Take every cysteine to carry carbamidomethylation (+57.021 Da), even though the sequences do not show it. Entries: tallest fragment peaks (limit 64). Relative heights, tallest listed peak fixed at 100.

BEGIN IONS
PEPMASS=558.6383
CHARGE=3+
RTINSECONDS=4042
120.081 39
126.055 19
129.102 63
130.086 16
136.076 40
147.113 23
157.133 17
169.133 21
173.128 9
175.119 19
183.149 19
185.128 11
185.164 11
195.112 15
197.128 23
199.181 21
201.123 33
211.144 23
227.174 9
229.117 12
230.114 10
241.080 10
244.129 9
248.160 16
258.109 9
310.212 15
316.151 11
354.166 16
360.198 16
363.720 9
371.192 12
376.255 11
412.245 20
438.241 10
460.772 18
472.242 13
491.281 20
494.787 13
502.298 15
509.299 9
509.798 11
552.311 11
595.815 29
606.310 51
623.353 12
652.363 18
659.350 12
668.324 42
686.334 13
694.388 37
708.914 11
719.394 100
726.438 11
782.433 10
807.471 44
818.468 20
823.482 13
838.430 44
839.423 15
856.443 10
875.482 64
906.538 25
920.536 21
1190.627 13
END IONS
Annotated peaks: y1-H2O (129.10), y1-NH3 (130.09), y1 (147.11), internal LS-CO (173.13), internal LL-CO (199.18), internal LS (201.12), internal LL (227.17), internal DL (229.12), a2 (230.11), b2-NH3 (241.08), internal DK (244.13), y2 (248.16), b2 (258.11), internal LSD (316.15), b3-NH3 (354.17), y6^2+ (360.20), b3 (371.19), y3 (376.26), y8^2+ (438.24), internal LDDK (472.24), y4 (491.28), y9^2+ (494.79), y11^2+ (595.82), y5 (606.31), y12^2+ (652.36), b6-H2O (668.32), b6 (686.33), y6 (719.39), y7 (818.47), b8-H2O (838.43), b8-NH3 (839.42), b8 (856.44), y8 (875.48), y11 (1190.63)
Ranking:
#1 QELLSDLGVLDDKTK	almost certain
Mods: none
Elemental formula: C72H124N18O27
Calculated monoisotopic mass: 1672.8883 Da
Backbone bonds with an ion: 12 of 14
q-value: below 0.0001
Protein match: Small ribosomal subunit protein mS31 (A0A7M7G4G1)
Neutral mass: 1672.893 Da
Order taken from the database: Q1-E2, S5-D6

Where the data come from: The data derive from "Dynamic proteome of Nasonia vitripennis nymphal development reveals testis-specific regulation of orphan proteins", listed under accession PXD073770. The sample was prepared from Nasonia vitripennis. Proteins were digested with trypsin. Instrument of acquisition: Q Exactive HF.